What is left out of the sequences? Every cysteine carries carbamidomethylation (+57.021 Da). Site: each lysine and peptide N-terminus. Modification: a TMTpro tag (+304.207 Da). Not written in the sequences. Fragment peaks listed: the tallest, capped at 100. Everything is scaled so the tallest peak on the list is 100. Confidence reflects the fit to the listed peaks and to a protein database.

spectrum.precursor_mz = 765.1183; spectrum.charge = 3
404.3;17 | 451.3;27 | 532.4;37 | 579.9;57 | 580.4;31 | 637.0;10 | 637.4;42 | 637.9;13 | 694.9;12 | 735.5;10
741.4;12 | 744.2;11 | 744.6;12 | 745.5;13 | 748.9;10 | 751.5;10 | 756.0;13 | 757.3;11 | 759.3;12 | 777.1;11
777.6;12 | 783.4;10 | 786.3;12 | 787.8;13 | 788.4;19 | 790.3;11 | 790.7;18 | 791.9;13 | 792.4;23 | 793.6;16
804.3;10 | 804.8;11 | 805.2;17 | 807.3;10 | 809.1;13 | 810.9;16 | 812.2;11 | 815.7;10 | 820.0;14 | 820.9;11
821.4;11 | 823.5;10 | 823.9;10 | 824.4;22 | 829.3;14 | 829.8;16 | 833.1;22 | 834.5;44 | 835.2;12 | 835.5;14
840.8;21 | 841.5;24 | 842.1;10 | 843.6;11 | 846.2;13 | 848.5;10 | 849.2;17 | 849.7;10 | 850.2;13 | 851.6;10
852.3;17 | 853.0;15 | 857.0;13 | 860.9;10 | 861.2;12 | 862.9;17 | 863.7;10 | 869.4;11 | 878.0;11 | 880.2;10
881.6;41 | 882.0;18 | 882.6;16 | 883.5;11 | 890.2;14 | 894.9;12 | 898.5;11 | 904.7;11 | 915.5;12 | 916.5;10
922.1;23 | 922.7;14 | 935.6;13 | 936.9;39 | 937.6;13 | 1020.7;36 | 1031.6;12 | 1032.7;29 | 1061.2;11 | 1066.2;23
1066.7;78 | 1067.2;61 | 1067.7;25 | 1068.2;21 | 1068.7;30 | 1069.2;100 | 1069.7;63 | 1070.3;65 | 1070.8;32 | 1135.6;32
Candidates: {"VQPYLDDFQKK": "very strong, 99%"}
Molecular formula: C88[13C]21H172N18[15N]6O28 | Theoretical neutral mass: 2292.3300 Da | Precursor mass error: +1.4 ppm | Share of listed intensity explained: 19% | Protein match: Apolipoprotein A-I (APOA1, F7FQM7) | Protein positions: 121-131 | Protein's organism: Macaca mulatta | Observed mass: 2292.333 Da
Fragment annotation: 579.9 (y4(2+)); 637.4 (y5(2+)); 881.6 (y9(2+)); 532.4 (b2); 1020.7 (b6); 1135.6 (b7); 451.3 (y1); 922.1 (b10(2+)); 792.4 (b4); 833.1 (y8(2+)); 404.3 (b1); 694.9 (y6(2+)); 751.5 (y7(2+))

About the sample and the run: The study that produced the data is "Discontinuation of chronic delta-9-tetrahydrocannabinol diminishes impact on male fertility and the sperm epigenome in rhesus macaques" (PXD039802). Material from Macaca mulatta was analysed. Sample conditions: run type: fraction series; material: seminal fluid; mixed conditions: pre-THC, moderate THC, heavy THC and post-discontinuation samples plus pooled reference. The protease here was trypsin. Spectra from Orbitrap Fusion. Expect fragment mass errors of up to 0.5 m/z.